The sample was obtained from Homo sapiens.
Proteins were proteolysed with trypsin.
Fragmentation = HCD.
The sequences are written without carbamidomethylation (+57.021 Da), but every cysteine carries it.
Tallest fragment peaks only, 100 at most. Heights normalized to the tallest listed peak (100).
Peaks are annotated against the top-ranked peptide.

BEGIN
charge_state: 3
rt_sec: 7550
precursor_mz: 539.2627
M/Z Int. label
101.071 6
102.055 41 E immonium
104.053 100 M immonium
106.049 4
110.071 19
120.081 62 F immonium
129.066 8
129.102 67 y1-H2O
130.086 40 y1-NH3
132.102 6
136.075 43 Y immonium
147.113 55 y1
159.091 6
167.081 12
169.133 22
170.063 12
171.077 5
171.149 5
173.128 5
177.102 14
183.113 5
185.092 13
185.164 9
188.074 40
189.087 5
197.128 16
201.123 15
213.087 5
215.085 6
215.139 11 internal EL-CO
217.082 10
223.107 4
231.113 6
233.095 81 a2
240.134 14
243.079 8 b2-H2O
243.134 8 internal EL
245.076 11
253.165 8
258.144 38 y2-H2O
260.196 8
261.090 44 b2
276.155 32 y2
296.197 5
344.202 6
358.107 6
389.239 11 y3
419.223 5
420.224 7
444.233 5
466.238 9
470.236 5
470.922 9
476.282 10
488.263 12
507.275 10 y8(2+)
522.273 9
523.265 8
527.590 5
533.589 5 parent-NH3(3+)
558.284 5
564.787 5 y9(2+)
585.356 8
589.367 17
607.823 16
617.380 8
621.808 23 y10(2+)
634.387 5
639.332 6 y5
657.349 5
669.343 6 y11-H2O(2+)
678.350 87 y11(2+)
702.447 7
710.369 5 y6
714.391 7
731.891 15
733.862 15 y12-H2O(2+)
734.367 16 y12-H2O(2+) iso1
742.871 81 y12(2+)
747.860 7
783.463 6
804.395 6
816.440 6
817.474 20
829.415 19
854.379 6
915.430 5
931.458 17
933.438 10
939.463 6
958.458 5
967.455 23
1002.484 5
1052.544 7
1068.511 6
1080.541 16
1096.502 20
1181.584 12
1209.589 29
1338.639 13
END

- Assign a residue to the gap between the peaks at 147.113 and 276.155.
  Gap: 129.042 | Match: glutamate (E) | Residue mass: 129.043

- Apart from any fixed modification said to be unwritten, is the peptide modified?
  Modifications to report: none.

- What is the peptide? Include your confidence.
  {"MELNDRFASYIEK": "firm, 99%"}

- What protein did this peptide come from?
  Glial fibrillary acidic protein (GFAP, P14136), residues 74 to 86.

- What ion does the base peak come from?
  That peak, m/z 104.053, is M immonium: the immonium ion of methionine.